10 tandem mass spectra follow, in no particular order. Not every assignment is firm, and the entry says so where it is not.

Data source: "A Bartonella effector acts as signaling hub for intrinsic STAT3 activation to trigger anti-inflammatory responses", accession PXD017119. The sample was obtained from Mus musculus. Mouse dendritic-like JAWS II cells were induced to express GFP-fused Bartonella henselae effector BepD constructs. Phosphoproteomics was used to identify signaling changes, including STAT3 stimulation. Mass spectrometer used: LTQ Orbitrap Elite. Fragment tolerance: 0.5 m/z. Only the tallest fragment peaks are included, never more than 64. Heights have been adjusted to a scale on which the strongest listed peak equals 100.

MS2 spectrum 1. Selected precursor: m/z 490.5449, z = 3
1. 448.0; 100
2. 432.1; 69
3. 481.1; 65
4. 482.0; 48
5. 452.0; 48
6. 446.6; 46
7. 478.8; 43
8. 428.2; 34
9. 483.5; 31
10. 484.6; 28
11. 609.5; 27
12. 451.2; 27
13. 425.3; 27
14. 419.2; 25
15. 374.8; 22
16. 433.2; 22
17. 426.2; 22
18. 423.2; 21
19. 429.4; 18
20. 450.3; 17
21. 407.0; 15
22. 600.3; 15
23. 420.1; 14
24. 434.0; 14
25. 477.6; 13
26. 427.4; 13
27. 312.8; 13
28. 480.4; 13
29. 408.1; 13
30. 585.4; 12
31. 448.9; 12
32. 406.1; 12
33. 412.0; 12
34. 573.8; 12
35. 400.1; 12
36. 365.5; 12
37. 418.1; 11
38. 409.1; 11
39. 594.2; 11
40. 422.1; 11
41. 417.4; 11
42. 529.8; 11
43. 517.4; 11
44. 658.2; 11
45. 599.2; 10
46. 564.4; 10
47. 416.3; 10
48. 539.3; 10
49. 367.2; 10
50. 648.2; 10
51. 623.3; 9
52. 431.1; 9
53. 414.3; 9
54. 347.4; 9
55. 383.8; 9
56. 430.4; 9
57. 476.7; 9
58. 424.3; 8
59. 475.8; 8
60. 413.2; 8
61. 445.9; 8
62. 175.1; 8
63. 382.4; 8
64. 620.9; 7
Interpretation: S[Phospho]SSHQNMVTAATR
Posterior probability: 0.25
Next best: SSS[Phospho]HQNMVTAATR (0.20); SS[Phospho]SHQNMVTAATR (0.20); SSSHQNMVT[Phospho]AATR (0.05)
Marked peaks under the best match:
- 432.1: y8^2
- 648.2: b12^2
- 347.4: y3
- 175.1: y1

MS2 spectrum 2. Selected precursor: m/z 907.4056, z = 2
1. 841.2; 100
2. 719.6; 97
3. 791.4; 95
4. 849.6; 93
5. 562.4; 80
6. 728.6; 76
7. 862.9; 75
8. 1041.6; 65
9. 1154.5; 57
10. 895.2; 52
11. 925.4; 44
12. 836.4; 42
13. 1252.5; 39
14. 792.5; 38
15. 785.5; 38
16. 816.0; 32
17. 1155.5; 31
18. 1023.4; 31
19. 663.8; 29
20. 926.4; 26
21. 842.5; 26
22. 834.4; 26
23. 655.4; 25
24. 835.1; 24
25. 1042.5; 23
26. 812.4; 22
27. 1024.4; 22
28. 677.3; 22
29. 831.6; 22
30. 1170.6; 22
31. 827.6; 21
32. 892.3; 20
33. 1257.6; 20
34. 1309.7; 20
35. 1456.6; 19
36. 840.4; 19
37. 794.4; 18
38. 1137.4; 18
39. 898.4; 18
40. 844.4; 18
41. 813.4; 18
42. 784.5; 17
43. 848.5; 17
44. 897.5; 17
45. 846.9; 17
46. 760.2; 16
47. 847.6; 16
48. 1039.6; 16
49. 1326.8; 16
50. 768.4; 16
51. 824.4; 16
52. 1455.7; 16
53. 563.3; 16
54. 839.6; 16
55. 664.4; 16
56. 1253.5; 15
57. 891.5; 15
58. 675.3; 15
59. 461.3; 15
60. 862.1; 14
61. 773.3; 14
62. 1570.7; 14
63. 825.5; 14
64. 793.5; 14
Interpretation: LFES[Phospho]SEHINDTSNLK
Posterior probability: 0.90
Next best: LFESS[Phospho]EHINDTSNLK (0.10)
Formula: C74H117N20O31P
Monoisotopic mass: 1812.7931 Da
Mass error: +1.9 ppm
Protein's organism: Mus musculus
Marked peaks under the best match:
- 791.4: y7
- 562.4: y5
- 728.6: y13-98^2
- 1041.6: y9
- 1154.5: b10-98
- 925.4: b8-98
- 1252.5: b10
- 792.5: y7 13C
- 785.5: b14-98^2
- 1155.5: b10-98 13C
- 1023.4: b8
- 926.4: b8-98 13C
- 834.4: b14^2
- 1042.5: y9 13C
- 812.4: b7-98
- 1024.4: b8 13C
- 677.3: y6
- 1170.6: y10
- 892.3: b7-18
- 1257.6: y11
- 1456.6: b13-98
- 1137.4: b9
- 898.4: precursor-18^2
- 1039.6: b9-98
- 1326.8: y12-98
- 1455.7: y13-98
- 563.3: y5 13C
- 1253.5: b10 13C
- 675.3: b6-98
- 461.3: y4
- 773.3: b6

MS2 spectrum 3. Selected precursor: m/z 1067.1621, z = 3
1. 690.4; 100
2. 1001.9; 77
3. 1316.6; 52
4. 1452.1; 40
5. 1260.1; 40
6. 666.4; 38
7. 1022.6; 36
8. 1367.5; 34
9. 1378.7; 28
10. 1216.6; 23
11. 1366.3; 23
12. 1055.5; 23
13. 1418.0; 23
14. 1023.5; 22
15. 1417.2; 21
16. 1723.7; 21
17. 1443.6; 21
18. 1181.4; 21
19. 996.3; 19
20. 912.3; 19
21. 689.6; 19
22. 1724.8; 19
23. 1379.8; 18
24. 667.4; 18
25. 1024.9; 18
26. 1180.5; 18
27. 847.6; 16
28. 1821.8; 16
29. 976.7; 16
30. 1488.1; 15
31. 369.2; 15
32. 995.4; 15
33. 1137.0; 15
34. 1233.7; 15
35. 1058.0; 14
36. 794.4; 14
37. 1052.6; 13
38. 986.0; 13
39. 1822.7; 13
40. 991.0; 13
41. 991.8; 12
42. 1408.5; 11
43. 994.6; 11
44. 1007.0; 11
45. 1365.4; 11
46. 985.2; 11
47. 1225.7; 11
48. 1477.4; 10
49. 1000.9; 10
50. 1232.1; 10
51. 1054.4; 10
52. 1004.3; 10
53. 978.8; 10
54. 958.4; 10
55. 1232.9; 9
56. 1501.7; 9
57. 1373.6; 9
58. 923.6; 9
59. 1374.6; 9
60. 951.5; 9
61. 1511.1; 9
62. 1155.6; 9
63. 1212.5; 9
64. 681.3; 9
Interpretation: KAS[Phospho]SDLSASTGYEEISDPTQEEKPSLPPR
Posterior probability: 0.60
Next best: KASS[Phospho]DLSASTGYEEISDPTQEEKPSLPPR (0.35)
Protein's organism: Mus musculus
Marked peaks under the best match:
- 1316.6: y24^2 or b24^2
- 1452.1: y27-98^2
- 1260.1: y23^2
- 666.4: y6
- 1367.5: b26-98^2
- 1378.7: y12
- 1216.6: y22^2
- 1417.2: y26^2
- 1723.7: b17-98
- 912.3: y16^2
- 1724.8: b17-98 13C
- 1379.8: y12 13C
- 667.4: y6 13C
- 1180.5: y10 or y21^2
- 847.6: y15^2
- 1821.8: b17
- 369.2: y3
- 1137.0: y20^2
- 1058.0: y18^2
- 794.4: y7
- 1052.6: y9
- 1822.7: b17 13C
- 1000.9: y27^3
- 1373.6: y25^2
- 923.6: y8

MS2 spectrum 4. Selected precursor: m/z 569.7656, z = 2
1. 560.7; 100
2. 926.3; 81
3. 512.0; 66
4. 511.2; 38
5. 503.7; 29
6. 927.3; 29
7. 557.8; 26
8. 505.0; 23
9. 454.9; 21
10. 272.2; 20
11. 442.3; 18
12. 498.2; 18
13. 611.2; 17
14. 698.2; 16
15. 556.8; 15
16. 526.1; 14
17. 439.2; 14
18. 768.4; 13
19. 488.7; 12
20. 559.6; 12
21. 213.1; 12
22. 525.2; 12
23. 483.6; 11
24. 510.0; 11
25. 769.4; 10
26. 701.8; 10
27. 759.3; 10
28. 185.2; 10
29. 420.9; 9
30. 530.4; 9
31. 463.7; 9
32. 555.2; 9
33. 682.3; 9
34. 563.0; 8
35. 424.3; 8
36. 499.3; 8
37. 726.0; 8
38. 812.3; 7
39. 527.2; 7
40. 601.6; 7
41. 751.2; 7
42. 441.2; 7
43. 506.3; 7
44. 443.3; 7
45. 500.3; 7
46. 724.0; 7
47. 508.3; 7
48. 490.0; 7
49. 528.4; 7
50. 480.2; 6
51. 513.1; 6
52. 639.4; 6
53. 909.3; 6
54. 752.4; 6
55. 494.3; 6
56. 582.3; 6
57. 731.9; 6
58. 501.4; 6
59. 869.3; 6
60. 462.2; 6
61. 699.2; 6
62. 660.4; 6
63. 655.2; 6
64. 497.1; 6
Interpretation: VLGGNSATS[Phospho]PR
Posterior probability: 0.98
Formula: C43H76N15O19P
Monoisotopic mass: 1137.5180 Da
Mass error: -1.1 ppm
Protein's organism: Mus musculus
Marked peaks:
- 560.7: precursor-18^2
- 926.3: y9
- 511.2: y10-18^2 or b6-17
- 927.3: y9 13C
- 272.2: y2
- 442.3: y4-98
- 611.2: y5
- 698.2: y6
- 439.2: y3
- 213.1: b2
- 185.2: a2
- 463.7: y9^2
- 682.3: b8-18
- 424.3: b5-17
- 812.3: y7
- 441.2: b5
- 443.3: y4-98 13C
- 909.3: y9-17
- 582.3: b7-17
- 869.3: y8
- 699.2: y6 13C

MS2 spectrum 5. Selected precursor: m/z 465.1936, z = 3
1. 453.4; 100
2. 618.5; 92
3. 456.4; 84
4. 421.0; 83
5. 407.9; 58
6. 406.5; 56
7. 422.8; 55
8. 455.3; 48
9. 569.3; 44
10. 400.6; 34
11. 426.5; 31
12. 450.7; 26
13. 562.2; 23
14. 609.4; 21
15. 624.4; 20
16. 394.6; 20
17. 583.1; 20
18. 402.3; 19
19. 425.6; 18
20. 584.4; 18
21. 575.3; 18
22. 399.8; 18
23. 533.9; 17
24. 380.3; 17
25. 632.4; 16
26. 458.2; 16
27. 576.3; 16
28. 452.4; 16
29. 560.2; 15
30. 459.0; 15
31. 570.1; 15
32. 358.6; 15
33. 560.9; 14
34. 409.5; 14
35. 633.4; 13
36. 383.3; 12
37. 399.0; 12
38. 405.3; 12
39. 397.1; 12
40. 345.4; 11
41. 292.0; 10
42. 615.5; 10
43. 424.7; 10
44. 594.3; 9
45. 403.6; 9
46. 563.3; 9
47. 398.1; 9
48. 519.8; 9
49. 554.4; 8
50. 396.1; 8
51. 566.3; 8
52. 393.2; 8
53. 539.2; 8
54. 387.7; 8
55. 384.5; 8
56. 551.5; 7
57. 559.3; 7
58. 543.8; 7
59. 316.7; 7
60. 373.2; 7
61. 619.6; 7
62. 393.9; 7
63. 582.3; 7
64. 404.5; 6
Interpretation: SGRDKY[Phospho]GPPT[Phospho]R
Posterior probability: 0.55
Next best: S[Phospho]GRDKYGPPT[Phospho]R (0.30)
Protein's organism: Mus musculus
Marked peaks under the best match:
- 453.4: y3
- 422.8: b7^2
- 425.6: y6^2
- 519.8: b9^2

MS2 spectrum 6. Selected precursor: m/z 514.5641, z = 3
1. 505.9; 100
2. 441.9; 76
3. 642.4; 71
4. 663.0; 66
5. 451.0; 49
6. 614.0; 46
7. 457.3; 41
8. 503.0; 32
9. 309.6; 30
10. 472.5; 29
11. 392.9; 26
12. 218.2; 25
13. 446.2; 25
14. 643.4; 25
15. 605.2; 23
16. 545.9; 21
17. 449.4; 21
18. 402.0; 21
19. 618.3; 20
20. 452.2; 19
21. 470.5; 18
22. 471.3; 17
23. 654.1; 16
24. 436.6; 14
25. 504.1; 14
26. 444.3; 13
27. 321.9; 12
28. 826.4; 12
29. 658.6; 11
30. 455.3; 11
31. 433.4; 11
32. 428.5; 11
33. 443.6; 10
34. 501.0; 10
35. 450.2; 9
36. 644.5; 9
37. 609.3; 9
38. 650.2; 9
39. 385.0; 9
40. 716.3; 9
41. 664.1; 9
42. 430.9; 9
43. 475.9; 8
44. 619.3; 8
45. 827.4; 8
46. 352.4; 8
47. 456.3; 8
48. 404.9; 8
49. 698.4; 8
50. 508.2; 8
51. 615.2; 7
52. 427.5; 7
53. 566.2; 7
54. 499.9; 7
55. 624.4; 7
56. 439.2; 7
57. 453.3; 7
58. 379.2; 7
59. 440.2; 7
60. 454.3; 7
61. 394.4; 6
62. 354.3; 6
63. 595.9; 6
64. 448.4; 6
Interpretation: EWTNSVQS[Phospho]VHFK
Posterior probability: 0.85
Formula: C66H97N18O23P
Monoisotopic mass: 1540.6712 Da
Mass error: -0.4 ppm
Marked peaks:
- 614.0: y10^2
- 457.3: y8-98^2
- 618.3: b5
- 826.4: y7-98
- 619.3: b5 13C
- 827.4: y7-98 13C

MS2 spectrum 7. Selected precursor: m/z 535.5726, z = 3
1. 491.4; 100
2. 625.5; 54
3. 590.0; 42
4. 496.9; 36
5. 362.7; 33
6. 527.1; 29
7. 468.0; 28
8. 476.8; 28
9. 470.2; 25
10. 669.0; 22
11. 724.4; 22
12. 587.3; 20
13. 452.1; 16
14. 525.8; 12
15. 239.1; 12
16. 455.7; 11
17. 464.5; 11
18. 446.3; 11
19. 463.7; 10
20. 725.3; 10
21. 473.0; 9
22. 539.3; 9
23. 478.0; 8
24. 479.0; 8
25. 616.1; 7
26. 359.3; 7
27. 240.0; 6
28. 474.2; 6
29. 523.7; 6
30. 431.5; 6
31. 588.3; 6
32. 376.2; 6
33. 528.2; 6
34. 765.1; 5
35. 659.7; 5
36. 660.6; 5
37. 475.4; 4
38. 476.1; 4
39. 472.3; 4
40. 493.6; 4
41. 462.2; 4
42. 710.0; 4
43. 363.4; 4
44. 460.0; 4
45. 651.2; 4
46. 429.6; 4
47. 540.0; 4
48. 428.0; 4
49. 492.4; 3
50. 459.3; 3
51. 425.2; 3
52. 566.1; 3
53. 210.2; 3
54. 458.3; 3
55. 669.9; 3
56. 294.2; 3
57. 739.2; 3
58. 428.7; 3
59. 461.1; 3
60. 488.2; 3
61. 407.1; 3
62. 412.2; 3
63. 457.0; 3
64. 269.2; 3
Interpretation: S[Phospho]TSATDTHHVELAR
Posterior probability: 0.65
Next best: ST[Phospho]SATDTHHVELAR (0.25); STS[Phospho]ATDTHHVELAR (0.10)
Protein's organism: Mus musculus
Marked peaks under the best match:
- 625.5: y11^2
- 590.0: y10^2
- 362.7: y6^2
- 470.2: y4-18
- 669.0: y12^2
- 724.4: y6
- 587.3: y5
- 446.3: y12^3
- 725.3: y6 13C
- 473.0: y8-18^2
- 539.3: y9^2
- 359.3: y3
- 588.3: y5 13C
- 488.2: y4
- 269.2: b2

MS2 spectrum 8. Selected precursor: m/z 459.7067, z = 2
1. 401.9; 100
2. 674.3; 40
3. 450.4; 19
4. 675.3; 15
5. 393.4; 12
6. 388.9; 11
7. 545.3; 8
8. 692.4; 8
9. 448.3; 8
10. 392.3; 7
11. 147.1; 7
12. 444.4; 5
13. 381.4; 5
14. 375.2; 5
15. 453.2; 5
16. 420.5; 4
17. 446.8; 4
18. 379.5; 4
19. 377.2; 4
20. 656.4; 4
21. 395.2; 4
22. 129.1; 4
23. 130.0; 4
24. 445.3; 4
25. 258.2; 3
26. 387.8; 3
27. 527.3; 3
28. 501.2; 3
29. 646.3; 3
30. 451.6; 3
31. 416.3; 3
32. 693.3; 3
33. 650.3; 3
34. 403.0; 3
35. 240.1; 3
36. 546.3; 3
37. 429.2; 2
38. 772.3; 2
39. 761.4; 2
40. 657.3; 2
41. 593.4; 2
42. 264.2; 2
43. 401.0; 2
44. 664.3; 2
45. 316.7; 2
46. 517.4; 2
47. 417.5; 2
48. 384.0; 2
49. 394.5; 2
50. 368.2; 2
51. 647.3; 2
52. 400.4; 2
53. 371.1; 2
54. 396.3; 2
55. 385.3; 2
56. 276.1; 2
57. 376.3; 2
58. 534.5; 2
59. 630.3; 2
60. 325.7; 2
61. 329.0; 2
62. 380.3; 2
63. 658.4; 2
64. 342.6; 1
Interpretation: RAFS[Phospho]TEK
Posterior probability: 0.90
Next best: RAFST[Phospho]EK (0.05)
Formula: C36H60N11O15P
Monoisotopic mass: 917.4008 Da
Mass error: -2.1 ppm
Protein's organism: Mus musculus
Marked peaks under the best match:
- 674.3: b6-98
- 450.4: precursor-18^2
- 675.3: b6-98 13C
- 545.3: b5-98
- 147.1: y1
- 444.4: b4-98
- 375.2: b3
- 377.2: y3
- 258.2: y2-18
- 546.3: b5-98 13C
- 772.3: b6
- 593.4: y5-98
- 664.3: y6-98
- 376.3: b3 13C

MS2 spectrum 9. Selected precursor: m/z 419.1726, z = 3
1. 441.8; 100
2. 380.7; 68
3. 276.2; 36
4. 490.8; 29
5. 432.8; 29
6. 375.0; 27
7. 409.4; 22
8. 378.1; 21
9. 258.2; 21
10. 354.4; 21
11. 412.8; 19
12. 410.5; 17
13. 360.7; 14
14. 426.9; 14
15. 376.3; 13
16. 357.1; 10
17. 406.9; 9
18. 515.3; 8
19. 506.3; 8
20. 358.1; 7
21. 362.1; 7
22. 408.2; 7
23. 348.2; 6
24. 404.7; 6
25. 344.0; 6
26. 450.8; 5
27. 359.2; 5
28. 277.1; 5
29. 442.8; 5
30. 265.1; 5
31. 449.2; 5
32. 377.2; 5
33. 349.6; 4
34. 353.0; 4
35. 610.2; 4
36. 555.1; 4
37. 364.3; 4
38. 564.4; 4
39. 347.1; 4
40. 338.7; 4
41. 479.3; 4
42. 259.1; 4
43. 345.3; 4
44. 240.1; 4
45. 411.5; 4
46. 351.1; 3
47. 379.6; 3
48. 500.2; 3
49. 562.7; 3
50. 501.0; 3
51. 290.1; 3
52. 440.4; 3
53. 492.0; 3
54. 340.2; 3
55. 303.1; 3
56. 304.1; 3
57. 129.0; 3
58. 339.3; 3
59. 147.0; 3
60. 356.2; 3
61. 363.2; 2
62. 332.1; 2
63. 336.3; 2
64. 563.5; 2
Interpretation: KPESNS[Phospho]C[Carbamidomethyl]PEK
Posterior probability: 0.65
Next best: KPES[Phospho]NSC[Carbamidomethyl]PEK (0.30)
Marked peaks under the best match:
- 441.8: b8-98^2
- 276.2: y2
- 490.8: b8^2
- 258.2: y2-18
- 515.3: y4-18 or y9-98^2
- 506.3: b9-98^2
- 147.0: y1

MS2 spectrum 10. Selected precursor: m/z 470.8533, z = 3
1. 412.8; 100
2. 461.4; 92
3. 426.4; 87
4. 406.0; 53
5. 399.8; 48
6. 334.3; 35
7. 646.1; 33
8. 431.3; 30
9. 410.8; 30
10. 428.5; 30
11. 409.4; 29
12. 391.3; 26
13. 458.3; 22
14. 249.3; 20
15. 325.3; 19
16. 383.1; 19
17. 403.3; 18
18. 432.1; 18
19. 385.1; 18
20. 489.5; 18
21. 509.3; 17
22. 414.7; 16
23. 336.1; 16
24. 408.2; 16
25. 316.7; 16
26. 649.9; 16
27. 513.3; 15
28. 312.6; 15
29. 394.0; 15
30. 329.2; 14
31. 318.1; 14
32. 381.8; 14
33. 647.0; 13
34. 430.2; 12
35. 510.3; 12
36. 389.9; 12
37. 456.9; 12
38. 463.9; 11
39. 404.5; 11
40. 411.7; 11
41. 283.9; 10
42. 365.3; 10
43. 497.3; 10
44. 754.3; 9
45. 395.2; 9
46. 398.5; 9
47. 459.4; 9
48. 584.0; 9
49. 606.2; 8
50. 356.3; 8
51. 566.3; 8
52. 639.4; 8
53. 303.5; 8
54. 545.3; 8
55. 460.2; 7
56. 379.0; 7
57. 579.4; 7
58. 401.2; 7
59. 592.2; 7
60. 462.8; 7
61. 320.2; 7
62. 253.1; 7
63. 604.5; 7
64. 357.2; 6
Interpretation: HDT[Phospho]PDTS[Phospho]PPRK
Posterior probability: 0.80
Next best: HDT[Phospho]PDT[Phospho]SPPRK (0.15)
Protein's organism: Mus musculus
Marked peaks under the best match:
- 406.0: a3
- 334.3: y6-98^2
- 646.1: b5
- 325.3: b6-98^2
- 383.1: y6^2 or y3-17
- 489.5: y8^2
- 336.1: b3-98
- 647.0: b5 13C
- 497.3: y4
- 584.0: b10-98^2
- 253.1: b2